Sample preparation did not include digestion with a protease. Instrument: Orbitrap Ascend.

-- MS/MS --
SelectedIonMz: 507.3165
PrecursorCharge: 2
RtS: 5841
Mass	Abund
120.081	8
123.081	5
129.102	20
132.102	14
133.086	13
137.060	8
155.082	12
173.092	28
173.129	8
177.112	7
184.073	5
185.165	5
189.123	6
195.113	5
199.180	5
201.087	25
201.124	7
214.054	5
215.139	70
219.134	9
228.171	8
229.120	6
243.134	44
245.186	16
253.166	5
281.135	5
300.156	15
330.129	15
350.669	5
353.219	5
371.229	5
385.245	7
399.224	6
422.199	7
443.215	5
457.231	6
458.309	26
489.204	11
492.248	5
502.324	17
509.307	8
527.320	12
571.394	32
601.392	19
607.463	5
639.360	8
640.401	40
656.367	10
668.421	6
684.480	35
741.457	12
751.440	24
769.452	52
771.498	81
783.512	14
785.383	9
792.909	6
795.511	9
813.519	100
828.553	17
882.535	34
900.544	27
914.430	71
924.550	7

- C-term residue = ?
  Leucine or isoleucine (L/I).

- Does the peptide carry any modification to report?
  Modifications to report: none.

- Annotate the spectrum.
  132.10 -> y(1) +L, 245.19 -> y(2) +L, 502.32 -> y(4) +KE, 601.39 -> y(5) +V, 771.50 -> y(7) +GL, 900.54 -> y(8) +E, 243.13 -> b(2) +IE, 300.16 -> b(3) +G, 640.40 -> b(6) +LVK, 769.45 -> b(7) +E, 882.54 -> b(8) +L, 751.44 -> b(7)-18, 215.14 -> a(2), 228.17 -> internal-VK, 353.22 -> internal-KEL-18, 371.23 -> internal-KEL, 399.22 -> internal-EGLV

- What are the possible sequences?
  1) IEGLVKELL (prob. 0.99)

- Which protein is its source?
  Protein OS-9 (OS9, Q13438), residues 572 to 580.

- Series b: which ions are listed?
  b2, b3, b6, b7 and b8.